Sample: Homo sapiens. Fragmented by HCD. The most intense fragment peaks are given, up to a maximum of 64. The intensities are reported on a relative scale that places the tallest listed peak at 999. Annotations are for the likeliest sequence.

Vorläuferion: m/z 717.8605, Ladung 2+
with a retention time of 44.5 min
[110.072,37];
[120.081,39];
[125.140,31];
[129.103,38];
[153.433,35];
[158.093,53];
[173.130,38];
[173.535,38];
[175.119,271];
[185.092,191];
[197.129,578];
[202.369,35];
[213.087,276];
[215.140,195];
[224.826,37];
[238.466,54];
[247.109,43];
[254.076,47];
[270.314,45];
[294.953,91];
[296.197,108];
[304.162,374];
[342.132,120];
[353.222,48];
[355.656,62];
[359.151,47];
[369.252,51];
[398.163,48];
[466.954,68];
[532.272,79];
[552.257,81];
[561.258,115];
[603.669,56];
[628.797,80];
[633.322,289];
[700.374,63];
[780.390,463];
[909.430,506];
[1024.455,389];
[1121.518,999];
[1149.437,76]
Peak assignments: y1 +R (175.12), y2 +E (304.16), y4 +VE (532.27), y5 +T (633.32), y6 +F (780.39), y7 +E (909.43), y8 +D (1024.46), y9 +P (1121.52), y9²⁺ (561.26), b2 +LT (215.14), y1-NH3 (158.09), y9-H2O²⁺ (552.26), b2-H2O (197.13), b3-H2O (296.20), internal PD-CO (185.09), internal PD (213.09), internal PDE (342.13), immonium F (120.08)
What it could be: {"LTVPDEFTVEER": "99%"}
Monoisotopic mass: 1433.7038 Da; Precursor error: +1.8 ppm; Source protein: Mitochondrial adenyl nucleotide antiporter SLC25A25 (SLC25A25, Q6KCM7); Location: 170-181; Taxon: Homo sapiens